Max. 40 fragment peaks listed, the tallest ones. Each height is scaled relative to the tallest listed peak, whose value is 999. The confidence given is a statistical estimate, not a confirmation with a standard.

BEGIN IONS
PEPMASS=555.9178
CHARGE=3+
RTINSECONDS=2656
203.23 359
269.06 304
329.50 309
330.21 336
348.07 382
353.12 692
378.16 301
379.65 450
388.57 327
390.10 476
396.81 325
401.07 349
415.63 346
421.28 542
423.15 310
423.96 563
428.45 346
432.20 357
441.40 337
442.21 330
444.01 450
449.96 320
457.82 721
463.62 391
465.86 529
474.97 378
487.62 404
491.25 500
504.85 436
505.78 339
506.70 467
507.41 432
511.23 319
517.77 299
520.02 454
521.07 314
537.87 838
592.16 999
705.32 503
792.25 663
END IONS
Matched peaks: 592.16 is y5, 537.87 is b10 2+, 353.12 is b7-H3PO4 2+ or y6 2+, 792.25 is y7, 705.32 is y6, 390.10 is y3, 432.20 is y8 2+ or b9-H3PO4 2+, 388.57 is b8-H3PO4 2+, 396.81 is y7 2+
Call: HGKT(ph)PSDASISDQSR, 70% or HGKTPS(ph)DASISDQSR, 20% or HGKTPSDAS(ph)ISDQSR, 5%
Positional isomers that this scan does not fully resolve.
Species: Saccharomyces cerevisiae; Precursor neutral mass: 1664.732 Da

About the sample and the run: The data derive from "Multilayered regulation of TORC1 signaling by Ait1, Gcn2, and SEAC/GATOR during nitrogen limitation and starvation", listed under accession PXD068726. Sample organism: Saccharomyces cerevisiae. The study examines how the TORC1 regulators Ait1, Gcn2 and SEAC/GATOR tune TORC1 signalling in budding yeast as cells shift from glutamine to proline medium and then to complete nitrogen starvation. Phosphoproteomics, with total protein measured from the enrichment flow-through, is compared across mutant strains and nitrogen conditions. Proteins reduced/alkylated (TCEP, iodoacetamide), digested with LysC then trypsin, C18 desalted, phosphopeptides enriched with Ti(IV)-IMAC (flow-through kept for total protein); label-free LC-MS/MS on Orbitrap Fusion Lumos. The digesting enzyme was trypsin. Spectra from Orbitrap Fusion Lumos. Low-resolution MS/MS; allow 0.5 m/z on fragment masses.